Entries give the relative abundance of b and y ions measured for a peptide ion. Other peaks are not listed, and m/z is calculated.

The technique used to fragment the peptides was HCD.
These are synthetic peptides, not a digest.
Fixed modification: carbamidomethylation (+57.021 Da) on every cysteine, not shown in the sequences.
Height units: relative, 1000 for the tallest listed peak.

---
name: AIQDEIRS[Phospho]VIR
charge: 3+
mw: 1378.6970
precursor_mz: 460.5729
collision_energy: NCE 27
mass: [175.119, 185.128, 288.203, 313.187, 355.689, 387.271, 412.231, 476.752, 534.266, 598.295, 654.837]
height: [320, 410, 60, 60, 90, 60, 170, 170, 640, 1000, 170]
ion: ["y_1", "b_2", "y_2", "b_3", "y_5++", "y_3", "y_6++", "y_7++", "y_8++", "y_9++", "y_10++"]

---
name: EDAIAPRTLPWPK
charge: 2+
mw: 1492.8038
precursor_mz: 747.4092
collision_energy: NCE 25
mass: [147.113, 244.166, 245.077, 316.114, 429.198, 430.245, 497.795, 500.235, 527.298, 532.790, 533.314, 589.856, 625.374, 674.356, 682.888, 967.521, 994.583, 1065.620, 1178.704, 1250.653]
height: [10, 1000, 20, 170, 80, 20, 30, 60, 200, 30, 110, 30, 830, 80, 120, 270, 290, 220, 50, 950]
ion: ["y_1", "y_2", "b_2", "b_3", "b_4", "y_3", "y_8++", "b_5", "y_4", "b_10++", "y_9++", "y_10++", "y_11++", "b_12++", "y_12++", "b_9", "y_8", "y_9", "y_10", "b_11"]

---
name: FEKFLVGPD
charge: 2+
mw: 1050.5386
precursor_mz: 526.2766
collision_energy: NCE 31
mass: [231.098, 277.118, 288.119, 387.187, 405.213, 552.282, 665.366, 764.434, 775.435, 821.456, 904.477]
height: [1000, 100, 670, 70, 60, 100, 160, 120, 290, 120, 70]
ion: ["y_2", "b_2", "y_3", "y_4", "b_3", "b_4", "b_5", "b_6", "y_7", "b_7", "y_8"]

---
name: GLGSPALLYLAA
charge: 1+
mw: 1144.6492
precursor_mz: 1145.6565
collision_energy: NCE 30
mass: [315.166, 483.256, 550.324, 596.340, 709.424, 831.497, 872.488, 985.572]
height: [170, 500, 140, 1000, 820, 140, 820, 320]
ion: ["b_4", "b_6", "y_5", "b_7", "b_8", "y_8", "b_9", "b_10"]

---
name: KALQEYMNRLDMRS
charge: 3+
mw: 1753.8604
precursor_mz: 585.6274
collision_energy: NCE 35
mass: [106.050, 200.139, 262.151, 313.223, 393.191, 446.227, 508.218, 511.747, 593.279, 621.302, 657.800, 681.845, 721.829, 778.371, 813.890]
height: [20, 80, 20, 40, 1000, 20, 40, 40, 160, 40, 250, 100, 370, 690, 930]
ion: ["y_1", "b_2", "y_2", "b_3", "y_3", "y_7++", "y_4", "y_8++", "y_9++", "y_5", "y_10++", "b_11++", "y_11++", "y_12++", "y_13++"]

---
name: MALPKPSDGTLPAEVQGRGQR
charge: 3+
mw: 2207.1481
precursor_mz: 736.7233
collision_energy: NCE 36
mass: [175.119, 203.085, 316.169, 360.199, 400.728, 549.294, 556.294, 605.836, 684.871, 701.380, 742.384, 785.900, 800.449, 834.427, 898.474, 929.491, 947.000, 1000.528, 1003.543, 1097.581]
height: [70, 230, 50, 30, 40, 110, 20, 40, 590, 10, 80, 150, 20, 1000, 70, 10, 270, 10, 10, 70]
ion: ["y_1", "b_2", "b_3", "y_3", "y_7++", "y_10++", "b_11++", "y_11++", "y_13++", "y_6", "y_14++", "y_15++", "y_7", "y_16++", "y_17++", "y_8", "y_18++", "y_9", "y_19++", "y_10"]